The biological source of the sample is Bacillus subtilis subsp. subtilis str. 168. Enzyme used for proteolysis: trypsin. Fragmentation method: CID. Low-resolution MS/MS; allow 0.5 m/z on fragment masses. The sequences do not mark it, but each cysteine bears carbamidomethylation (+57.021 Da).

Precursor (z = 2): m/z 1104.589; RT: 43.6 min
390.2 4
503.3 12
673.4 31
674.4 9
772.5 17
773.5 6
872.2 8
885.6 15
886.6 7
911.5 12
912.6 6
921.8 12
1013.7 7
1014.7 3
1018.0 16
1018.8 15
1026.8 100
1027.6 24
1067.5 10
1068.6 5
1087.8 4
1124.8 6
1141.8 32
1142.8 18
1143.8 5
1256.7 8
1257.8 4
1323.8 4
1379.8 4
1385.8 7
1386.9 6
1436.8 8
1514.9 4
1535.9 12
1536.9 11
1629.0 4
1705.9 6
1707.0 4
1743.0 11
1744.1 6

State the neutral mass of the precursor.
Neutral mass: 2207.163 Da; formula: (m/z − 1.00728) × 2.

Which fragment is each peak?
y3 at 390.2; y4 at 503.3; y6 at 673.4; y7 at 772.5; y8 at 885.6; y9 at 1013.7; y10 at 1141.8; y11 at 1256.7; y12 at 1385.8; y13 at 1514.9; y14 at 1629.0; y15 at 1743.0; y15++ at 872.2; y16++ at 921.8; y18++ at 1026.8; b10 at 1067.5; b12 at 1323.8; b13 at 1436.8; b14 at 1535.9; b16 at 1705.9; y10-NH3 at 1124.8; y6 M+1 at 674.4; y7 M+1 at 773.5; y8 M+1 at 886.6; y9 M+1 at 1014.7; b10 M+1 at 1068.6; y10 M+1 at 1142.8; y11 M+1 at 1257.8; y12 M+1 at 1386.9; b14 M+1 at 1536.9; b16 M+1 at 1707.0; y15 M+1 at 1744.1

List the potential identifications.
#1 GVPIVNNEEDQKLVGIITNR, probability 0.90

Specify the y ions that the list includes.
y3, y4, y6, y7, y8, y9, y10, y11, y12, y13, y14, y15, y16 and y18.

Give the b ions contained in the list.
b10, b12, b13, b14 and b16.